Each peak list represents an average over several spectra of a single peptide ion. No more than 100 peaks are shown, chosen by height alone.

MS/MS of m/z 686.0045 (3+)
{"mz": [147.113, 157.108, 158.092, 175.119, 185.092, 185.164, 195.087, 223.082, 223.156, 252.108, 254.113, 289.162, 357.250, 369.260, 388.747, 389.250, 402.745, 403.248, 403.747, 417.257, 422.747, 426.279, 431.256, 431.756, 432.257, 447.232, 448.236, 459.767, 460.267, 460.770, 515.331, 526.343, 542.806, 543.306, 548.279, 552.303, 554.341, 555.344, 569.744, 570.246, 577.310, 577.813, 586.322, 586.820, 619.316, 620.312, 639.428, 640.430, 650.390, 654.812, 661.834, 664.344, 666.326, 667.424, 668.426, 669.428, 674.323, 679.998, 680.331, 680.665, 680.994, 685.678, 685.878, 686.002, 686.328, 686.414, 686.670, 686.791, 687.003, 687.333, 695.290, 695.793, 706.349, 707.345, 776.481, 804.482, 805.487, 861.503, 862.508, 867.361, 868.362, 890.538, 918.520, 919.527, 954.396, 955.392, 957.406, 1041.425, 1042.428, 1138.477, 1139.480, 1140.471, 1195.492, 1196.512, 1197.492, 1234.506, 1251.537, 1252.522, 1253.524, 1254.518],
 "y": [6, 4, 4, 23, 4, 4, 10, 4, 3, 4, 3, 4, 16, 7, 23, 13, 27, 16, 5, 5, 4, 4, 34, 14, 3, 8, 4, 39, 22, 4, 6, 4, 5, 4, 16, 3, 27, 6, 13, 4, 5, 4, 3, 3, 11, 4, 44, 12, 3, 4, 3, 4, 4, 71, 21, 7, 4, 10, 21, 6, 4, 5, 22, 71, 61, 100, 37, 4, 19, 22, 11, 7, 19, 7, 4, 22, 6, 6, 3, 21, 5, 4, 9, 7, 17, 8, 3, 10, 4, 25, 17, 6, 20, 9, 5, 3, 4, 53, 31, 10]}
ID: RVLGQLHGGPSSC[Carboxymethyl]SATGTNR, probability 0.99
Modified residues: carboxymethylation on C13 | Theoretical neutral mass: 2054.9916 Da | Share of listed intensity explained: 79% | Backbone bonds with an ion: 16 of 19 | Order not shown by the fragments: R1-L3, G17-T18
Peaks accounted for:
| m/z | ion |
|---|---|
| 157.108 | y1-H2O |
| 158.092 | y1-NH3 |
| 175.119 | y1 |
| 185.092 | int PS |
| 195.087 | int HG |
| 252.108 | int HGG |
| 289.162 | y2 |
| 369.260 | b3 |
| 402.745 | b7^2 |
| 403.248 | b7^2 iso1 |
| 403.747 | b7^2 iso2 |
| 422.747 | b8-NH3^2 |
| 426.279 | b4 |
| 431.256 | b8^2 |
| 431.756 | b8^2 iso1 |
| 432.257 | b8^2 iso2 |
| 447.232 | y4 |
| 448.236 | y4 iso1 |
| 459.767 | b9^2 |
| 460.267 | b9^2 iso1 |
| 460.770 | b9^2 iso2 |
| 526.343 | a5 |
| 542.806 | b11-H2O^2 |
| 543.306 | b11-H2O^2 iso1 |
| 548.279 | y5 |
| 554.341 | b5 |
| 555.344 | b5 iso1 |
| 569.744 | y11^2 |
| 570.246 | y11^2 iso1 |
| 586.322 | b12-H2O^2 |
| 586.820 | b12-H2O^2 iso1 |
| 619.316 | y6 |
| 620.312 | y6 iso1 |
| 639.428 | a6 |
| 640.430 | a6 iso1 |
| 667.424 | b6 |
| 668.426 | b6 iso1 |
| 669.428 | b6 iso2 |
| 679.998 | precursor-H2O^3 |
| 680.331 | precursor-NH3^3 |
| 680.665 | precursor-NH3^3 iso1 |
| 680.994 | precursor-NH3^3 iso2 |
| 686.002 | precursor^3 |
| 686.328 | precursor^3 iso1 |
| 686.670 | precursor^3 iso2 |
| 687.003 | precursor^3 iso3 |
| 695.290 | y14^2 |
| 695.793 | y14^2 iso1 |
| 706.349 | y7 |
| 707.345 | y7 iso1 |
| 776.481 | a7 |
| 804.482 | b7 |
| 805.487 | b7 iso1 |
| 861.503 | b8 |
| 862.508 | b8 iso1 |
| 867.361 | y8 |
| 868.362 | y8 iso1 |
| 890.538 | a9 |
| 918.520 | b9 |
| 919.527 | b9 iso1 |
| 954.396 | y9 |
| 955.392 | y9 iso1 |
| 1041.425 | y10 |
| 1042.428 | y10 iso1 |
| 1138.477 | y11 |
| 1139.480 | y11 iso1 |
| 1140.471 | y11 iso2 |
| 1195.492 | y12 |
| 1196.512 | y12 iso1 |
| 1234.506 | y13-H2O |
| 1252.522 | y13 |
| 1253.524 | y13 iso1 |
| 1254.518 | y13 iso2 |

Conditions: The sample was taken from Escherichia coli. Fragmentation by HCD.